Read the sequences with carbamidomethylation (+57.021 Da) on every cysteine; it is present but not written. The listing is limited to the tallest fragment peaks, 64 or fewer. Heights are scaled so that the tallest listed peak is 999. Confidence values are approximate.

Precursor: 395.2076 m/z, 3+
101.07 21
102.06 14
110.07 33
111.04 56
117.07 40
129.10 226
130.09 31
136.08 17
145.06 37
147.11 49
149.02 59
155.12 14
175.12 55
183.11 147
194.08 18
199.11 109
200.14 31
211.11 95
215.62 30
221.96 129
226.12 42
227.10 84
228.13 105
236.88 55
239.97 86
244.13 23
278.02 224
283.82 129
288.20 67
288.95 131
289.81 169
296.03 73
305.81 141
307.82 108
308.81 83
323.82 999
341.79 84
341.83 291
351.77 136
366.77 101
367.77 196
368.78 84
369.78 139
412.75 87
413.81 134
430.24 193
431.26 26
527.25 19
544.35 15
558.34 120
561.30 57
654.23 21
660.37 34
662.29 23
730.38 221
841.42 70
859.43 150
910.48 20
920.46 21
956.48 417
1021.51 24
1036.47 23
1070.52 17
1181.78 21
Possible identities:
1. LNPEGDKPSAR: 0.99
Molecular formula: C49H82N16O18 | Error: +1.4 ppm | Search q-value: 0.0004 | Neutral mass: 1182.601 Da
Interpreted peaks:
101.07 21 unassigned
102.06 14 Imm-E
110.07 33 unassigned
111.04 56 unassigned
117.07 40 unassigned
129.10 226 unassigned
130.09 31 unassigned
136.08 17 unassigned
145.06 37 unassigned
147.11 49 unassigned
149.02 59 unassigned
155.12 14 unassigned
175.12 55 y1
183.11 147 unassigned
194.08 18 unassigned
199.11 109 unassigned
200.14 31 a2
211.11 95 b2-NH3
215.62 30 y4^2
221.96 129 unassigned
226.12 42 unassigned
227.10 84 unassigned
228.13 105 b2
236.88 55 unassigned
239.97 86 unassigned
244.13 23 unassigned
278.02 224 unassigned
283.82 129 unassigned
288.20 67 unassigned
288.95 131 unassigned
289.81 169 unassigned
296.03 73 unassigned
305.81 141 unassigned
307.82 108 unassigned
308.81 83 unassigned
323.82 999 unassigned
341.79 84 unassigned
341.83 291 unassigned
351.77 136 unassigned
366.77 101 unassigned
367.77 196 unassigned
368.78 84 unassigned
369.78 139 unassigned
412.75 87 unassigned
413.81 134 unassigned
430.24 193 y4
431.26 26 unassigned
527.25 19 internal-PEGDK
544.35 15 unassigned
558.34 120 y5
561.30 57 unassigned
654.23 21 unassigned
660.37 34 unassigned
662.29 23 unassigned
730.38 221 y7
841.42 70 y8-H2O
859.43 150 y8
910.48 20 unassigned
920.46 21 unassigned
956.48 417 y9
1021.51 24 unassigned
1036.47 23 unassigned
1070.52 17 y10
1181.78 21 unassigned

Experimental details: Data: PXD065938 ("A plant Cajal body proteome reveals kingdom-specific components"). The origin of the sample is Nicotiana benthamiana. Experimental condition: material: leaf; extract: streptavidin-enriched biotinylated proteins; treatment: biotin labelling; method: Q Exactive HF, top7; pooled peak list. enzyme=trypsin. Fragment peaks have been charge-reduced to 1+ wherever their charge could be determined.